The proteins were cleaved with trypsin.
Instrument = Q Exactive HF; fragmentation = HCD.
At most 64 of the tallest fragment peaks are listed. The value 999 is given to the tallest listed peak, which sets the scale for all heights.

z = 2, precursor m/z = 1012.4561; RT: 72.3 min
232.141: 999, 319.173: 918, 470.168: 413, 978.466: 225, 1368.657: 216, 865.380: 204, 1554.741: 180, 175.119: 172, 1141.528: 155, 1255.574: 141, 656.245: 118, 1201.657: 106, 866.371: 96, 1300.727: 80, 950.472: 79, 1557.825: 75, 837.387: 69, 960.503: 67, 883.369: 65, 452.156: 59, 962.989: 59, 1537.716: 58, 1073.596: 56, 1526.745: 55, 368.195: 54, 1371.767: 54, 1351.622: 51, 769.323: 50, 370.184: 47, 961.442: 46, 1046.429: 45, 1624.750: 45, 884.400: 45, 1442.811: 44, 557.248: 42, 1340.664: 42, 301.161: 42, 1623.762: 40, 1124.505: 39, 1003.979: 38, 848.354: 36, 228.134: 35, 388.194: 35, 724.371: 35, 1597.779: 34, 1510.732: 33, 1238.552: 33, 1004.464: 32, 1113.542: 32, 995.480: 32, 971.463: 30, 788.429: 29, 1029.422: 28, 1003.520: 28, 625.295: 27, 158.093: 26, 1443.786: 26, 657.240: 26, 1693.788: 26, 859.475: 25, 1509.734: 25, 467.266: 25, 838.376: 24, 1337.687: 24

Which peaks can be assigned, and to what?
158.093 = y1-NH3; 175.119 = y1; 228.134 = b2; 232.141 = y2; 301.161 = y3-H2O; 319.173 = y3; 452.156 = y4-H2O; 470.168 = y4; 656.245 = y5; 769.323 = y6; 837.387 = a7; 848.354 = b7-NH3; 865.380 = b7; 883.369 = y7; 950.472 = a8; 961.442 = b8-NH3; 978.466 = b8; 1046.429 = y8; 1124.505 = b9-NH3; 1141.528 = b9; 1238.552 = b10-NH3; 1255.574 = b10; 1340.664 = a11; 1351.622 = b11-NH3; 1368.657 = b11; 1526.745 = a12; 1537.716 = b12-NH3; 1554.741 = b12

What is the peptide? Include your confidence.
LNQENEHIYNLWC[Trioxidation]SGR
Est. probability: 0.90

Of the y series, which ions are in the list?
y1, y2, y3, y4, y5, y6, y7 and y8.